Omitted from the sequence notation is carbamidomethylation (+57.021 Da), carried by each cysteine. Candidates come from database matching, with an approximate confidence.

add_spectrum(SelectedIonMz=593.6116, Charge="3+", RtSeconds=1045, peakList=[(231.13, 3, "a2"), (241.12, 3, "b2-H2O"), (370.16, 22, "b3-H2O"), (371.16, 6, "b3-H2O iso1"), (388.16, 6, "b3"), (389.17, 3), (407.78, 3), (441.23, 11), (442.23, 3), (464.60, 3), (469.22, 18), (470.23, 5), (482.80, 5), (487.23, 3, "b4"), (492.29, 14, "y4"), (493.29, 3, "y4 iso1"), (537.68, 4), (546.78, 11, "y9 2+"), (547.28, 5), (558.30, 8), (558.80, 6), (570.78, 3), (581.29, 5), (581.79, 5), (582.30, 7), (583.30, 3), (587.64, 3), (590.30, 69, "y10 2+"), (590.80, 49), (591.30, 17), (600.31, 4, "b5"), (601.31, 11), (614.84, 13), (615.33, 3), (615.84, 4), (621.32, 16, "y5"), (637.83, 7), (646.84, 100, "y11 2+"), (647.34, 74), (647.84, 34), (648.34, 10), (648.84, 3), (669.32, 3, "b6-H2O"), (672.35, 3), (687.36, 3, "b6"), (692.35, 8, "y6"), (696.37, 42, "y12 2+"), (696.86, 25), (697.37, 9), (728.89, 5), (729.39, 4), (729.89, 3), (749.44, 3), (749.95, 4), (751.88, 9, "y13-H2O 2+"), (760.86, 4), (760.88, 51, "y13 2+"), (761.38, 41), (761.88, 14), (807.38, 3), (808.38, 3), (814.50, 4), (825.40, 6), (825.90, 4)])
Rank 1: EEEVLSREDAEGRLM(ox)
Est. probability: 99%
Chemical formula: C71H119N21O30S | Precursor error: -1.3 ppm | Intensity explained: 45% | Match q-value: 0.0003 | Protein match: Neurofilament light polypeptide (NEFL, P07196) | Position in protein: 179-193 | Organism: Homo sapiens | Measured neutral mass: 1777.813 Da | Specificity: one end was not made by the enzyme | Order not fixed by the main ion series: R7-D9, G12-M15

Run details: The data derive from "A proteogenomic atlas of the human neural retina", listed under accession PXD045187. Taxon: Homo sapiens. Cleaved with chymotrypsin. Data were collected on timsTOF Pro 2. Low-resolution MS/MS; allow 0.5 m/z on fragment masses.